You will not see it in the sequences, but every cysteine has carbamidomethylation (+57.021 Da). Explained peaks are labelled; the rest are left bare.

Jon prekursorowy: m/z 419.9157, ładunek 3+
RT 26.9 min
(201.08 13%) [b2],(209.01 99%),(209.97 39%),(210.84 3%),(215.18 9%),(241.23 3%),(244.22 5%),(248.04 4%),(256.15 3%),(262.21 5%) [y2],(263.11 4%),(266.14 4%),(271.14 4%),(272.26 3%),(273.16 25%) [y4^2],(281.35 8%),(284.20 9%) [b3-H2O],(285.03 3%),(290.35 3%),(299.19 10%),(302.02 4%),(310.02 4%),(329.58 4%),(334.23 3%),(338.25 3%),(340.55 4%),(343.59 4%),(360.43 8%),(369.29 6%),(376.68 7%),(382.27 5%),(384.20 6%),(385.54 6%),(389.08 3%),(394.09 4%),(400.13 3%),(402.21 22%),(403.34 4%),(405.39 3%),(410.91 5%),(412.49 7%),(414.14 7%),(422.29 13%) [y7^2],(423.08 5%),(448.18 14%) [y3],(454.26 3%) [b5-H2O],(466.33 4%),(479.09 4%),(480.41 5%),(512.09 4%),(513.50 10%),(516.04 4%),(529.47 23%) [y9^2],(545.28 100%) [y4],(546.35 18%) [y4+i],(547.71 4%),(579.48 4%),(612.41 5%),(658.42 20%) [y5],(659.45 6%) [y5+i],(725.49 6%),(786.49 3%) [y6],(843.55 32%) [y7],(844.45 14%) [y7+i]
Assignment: SLTLGKIPWSR
Estimated probability: 99%
Modified residues: none | Calculated monoisotopic mass: 1256.7241 Da | Precursor mass error: +0.9 ppm | Explained intensity: 44% | Source protein: DUF155 domain-containing protein (CELE_ZK1010.2, G5EEZ0) | Protein positions: 239-249 | Species: Caenorhabditis elegans | Observed mass: 1256.725 Da | Residues the ladder does not order: S1-L2, T3-L4, S10-R11

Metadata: The sample was obtained from Caenorhabditis elegans. Young adult worms homogenized in NP-40 lysis buffer, Benzonase-treated; insoluble pellet washed, amyloids recovered in water washes and salted out with 200 mM NaCl; trypsin and chymotrypsin digestion; Orbitrap Fusion Lumos LC-MS/MS. Experimental condition: strain: N2; genotype: wild type; material: whole worms; time: young adult; extract: amyloid enrichment (water-recovered, NaCl-precipitated insoluble fraction). For digestion, trypsin was used. Instrument and fragmentation method: Orbitrap Fusion Lumos, HCD. Low-resolution MS/MS; allow 0.5 m/z on fragment masses.